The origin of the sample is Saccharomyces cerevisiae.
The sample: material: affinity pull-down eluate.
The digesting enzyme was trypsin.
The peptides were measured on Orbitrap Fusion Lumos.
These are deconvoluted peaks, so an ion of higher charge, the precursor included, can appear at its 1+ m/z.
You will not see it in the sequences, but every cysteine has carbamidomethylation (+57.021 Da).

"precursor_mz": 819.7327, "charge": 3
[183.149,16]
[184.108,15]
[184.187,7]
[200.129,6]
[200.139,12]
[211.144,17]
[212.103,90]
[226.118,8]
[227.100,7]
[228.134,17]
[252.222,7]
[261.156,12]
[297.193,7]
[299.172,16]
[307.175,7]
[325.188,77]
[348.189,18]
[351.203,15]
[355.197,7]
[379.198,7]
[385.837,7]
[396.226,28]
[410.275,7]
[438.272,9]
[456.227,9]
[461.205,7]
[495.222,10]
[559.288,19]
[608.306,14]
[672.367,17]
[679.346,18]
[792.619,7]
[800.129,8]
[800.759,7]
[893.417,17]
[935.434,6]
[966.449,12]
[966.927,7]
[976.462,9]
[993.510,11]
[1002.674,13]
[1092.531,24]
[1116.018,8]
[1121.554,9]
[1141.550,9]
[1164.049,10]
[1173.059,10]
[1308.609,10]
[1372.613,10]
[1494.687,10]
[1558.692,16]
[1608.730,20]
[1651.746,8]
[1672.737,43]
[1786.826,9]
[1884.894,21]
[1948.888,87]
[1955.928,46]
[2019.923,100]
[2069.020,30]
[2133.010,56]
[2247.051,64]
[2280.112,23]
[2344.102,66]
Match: IPNLAYINWNDQSNLALM[+15.9949]SNK, carrying a sodium ion in place of a proton (+21.982 Da) at an undetermined site [90%]
Precursor neutral mass: 2456.176 Da
Labelled peaks:
261.156	y(2)
348.189	y(3)
495.222	y(4)
608.306	y(5)
679.346	y(6)
993.510	y(9)
1121.554	y(10)
1372.613	y(12)
1558.692	y(13)
1672.737	y(14)
893.417	y(15)++
1948.888	y(16)
2019.923	y(17)
2133.010	y(18)
2247.051	y(19)
2344.102	y(20)
211.144	b(2)
325.188	b(3)
438.272	b(4)
672.367	b(6)
1308.609	y(12)-CH4SO
1494.687	y(13)-CH4SO
1608.730	y(14)-CH4SO
1884.894	y(16)-CH4SO
1955.928	y(17)-CH4SO
2069.020	y(18)-CH4SO
2280.112	y(20)-CH4SO
1164.049	y(20)-NH3++
307.175	b(3)-H2O
183.149	a(2)
297.193	a(3)
410.275	a(4)
184.108	int. PN-CO
200.139	int. NL-CO
212.103	int. PN
228.134	int. NL
299.172	int. NLA
396.226	int. PNLA
559.288	int. PNLAY